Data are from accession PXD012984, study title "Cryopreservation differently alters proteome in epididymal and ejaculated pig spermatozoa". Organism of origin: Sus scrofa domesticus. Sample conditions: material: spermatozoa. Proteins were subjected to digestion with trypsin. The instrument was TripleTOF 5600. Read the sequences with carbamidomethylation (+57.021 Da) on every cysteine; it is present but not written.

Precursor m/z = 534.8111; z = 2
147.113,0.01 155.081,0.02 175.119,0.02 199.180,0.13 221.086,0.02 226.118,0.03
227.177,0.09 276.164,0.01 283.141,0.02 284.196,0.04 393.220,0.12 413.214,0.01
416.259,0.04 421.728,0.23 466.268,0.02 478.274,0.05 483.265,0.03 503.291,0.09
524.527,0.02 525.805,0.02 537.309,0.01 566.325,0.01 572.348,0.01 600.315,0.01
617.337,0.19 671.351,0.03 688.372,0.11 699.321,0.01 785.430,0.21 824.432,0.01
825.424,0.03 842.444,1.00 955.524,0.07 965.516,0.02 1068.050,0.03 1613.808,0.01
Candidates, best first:
1. LLGPANSGLAR (prob. 0.99)
PTMs: none; Mass error: -1.0 ppm; Intensity explained: 93%; Bonds covered: 8 of 10; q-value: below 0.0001; Precursor neutral mass: 1067.608 Da; Residues whose order the peaks leave open: G8-A10
Peak labels: 155.081: internal GP | 175.119: y1 | 199.180: a2 | 226.118: internal GPA | 227.177: b2 | 283.141: internal PAN | 284.196: b3 | 393.220: y8 2+ | 413.214: y9-NH3 2+ | 416.259: y4 | 421.728: y9 2+ | 478.274: y10 2+ | 503.291: y5 | 525.805: prec-H2O 2+ | 566.325: b6 | 600.315: y6-NH3 | 617.337: y6 | 671.351: y7-NH3 | 688.372: y7 | 785.430: y8 | 824.432: y9-H2O | 825.424: y9-NH3 | 842.444: y9 | 955.524: y10